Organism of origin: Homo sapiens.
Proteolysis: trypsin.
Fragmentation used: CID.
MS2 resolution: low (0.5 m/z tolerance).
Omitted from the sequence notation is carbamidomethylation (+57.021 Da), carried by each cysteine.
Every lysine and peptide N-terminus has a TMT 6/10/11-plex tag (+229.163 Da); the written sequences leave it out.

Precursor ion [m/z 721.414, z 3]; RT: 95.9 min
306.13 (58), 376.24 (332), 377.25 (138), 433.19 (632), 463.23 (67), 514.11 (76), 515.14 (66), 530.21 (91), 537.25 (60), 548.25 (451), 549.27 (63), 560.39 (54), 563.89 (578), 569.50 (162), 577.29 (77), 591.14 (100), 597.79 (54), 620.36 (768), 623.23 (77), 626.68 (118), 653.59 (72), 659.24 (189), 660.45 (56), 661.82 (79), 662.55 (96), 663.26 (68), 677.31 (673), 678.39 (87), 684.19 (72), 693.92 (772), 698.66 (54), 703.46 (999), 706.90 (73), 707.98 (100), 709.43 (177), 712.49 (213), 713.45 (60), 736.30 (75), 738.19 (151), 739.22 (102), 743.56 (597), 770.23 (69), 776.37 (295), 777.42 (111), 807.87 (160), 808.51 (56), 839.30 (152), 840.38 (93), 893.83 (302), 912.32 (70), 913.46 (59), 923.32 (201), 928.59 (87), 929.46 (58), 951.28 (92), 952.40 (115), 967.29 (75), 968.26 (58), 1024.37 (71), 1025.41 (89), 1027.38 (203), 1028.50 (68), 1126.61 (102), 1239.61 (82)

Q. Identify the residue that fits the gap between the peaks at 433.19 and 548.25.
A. gap=115.06; residue=aspartate (D); residue mass=115.03

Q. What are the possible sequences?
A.
* SCLIPLNVLFVEDGK | 99%

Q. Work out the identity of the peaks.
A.
y1 +K	376.24
y2 +G	433.19
y3 +D	548.25
y4 +E	677.31
y5 +V	776.37
b4	703.46
b7 +PLN	1027.38
b8 +V	1126.61
b8++	563.89
b9 +L	1239.61
b9++	620.36
b10++ +F	693.92
b11++ +V	743.56
b12++ +E	807.87
b14++ +DG	893.83
y3-H2O	530.21
y4-H2O	659.24
y6 or y14++	923.32
y3 M+1	549.27
y4 M+1	678.39
y5 M+1	777.42
b7 M+1	1028.50

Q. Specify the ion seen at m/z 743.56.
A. The peak at m/z 743.56 is the ion b11++, which here means the first 11 residues (SCLIPLNVLFV), charge 2+.

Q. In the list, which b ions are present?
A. b4, b7, b8, b9, b10, b11, b12 and b14.

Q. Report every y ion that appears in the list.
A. y1, y2, y3, y4 and y5.